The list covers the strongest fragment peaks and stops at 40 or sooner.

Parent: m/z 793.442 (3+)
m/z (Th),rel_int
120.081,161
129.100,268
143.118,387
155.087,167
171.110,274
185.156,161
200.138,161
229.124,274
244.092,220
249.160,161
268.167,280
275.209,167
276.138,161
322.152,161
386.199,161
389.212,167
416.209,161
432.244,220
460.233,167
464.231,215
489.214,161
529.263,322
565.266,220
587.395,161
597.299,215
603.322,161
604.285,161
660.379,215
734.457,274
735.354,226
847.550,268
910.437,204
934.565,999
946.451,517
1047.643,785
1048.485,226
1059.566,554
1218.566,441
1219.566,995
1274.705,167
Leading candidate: AVTGYKDPNTGNIISLFQALKK, probability 90%
Modified residues: none | Matched intensity: 48% | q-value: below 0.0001 | Precursor neutral mass: 2377.304 Da | Order not shown by the fragments: A1-V2, T3-D7, P8-N9, T10-N12, Q18-L20
Fragment ions: 120.08 imm F | 129.10 y1-H2O+ | 143.12 a2+ | 171.11 b2+ | 275.21 y2+ | 386.20 internal-TGNI | 587.40 y5+ | 597.30 internal-PNTGNI | 603.32 b6-NH3+ | 734.46 y6+ | 735.35 b7+ | 847.55 y7+ | 934.57 y8+ | 946.45 b9+ | 1047.64 y9+ | 1218.57 b12+

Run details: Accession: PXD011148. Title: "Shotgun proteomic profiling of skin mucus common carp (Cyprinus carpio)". The sample comes from Cyprinus carpio. Mucus solubilized in urea/thiourea/CHAPS lysis buffer, sonicated; 1D SDS-PAGE, silver staining, in-gel trypsin digestion; nano-LC on a 25 cm PepMap C18 column, TripleTOF 5600+ with IDA library runs and SWATH quantification. Conditions of this sample: material: skin mucus; treatment: Ichthyophthirius multifiliis exposure by cohabitation; time: 9 days post-exposure; group: exposed 9 days. Proteins were proteolysed with trypsin. Source instrument: TripleTOF 5600.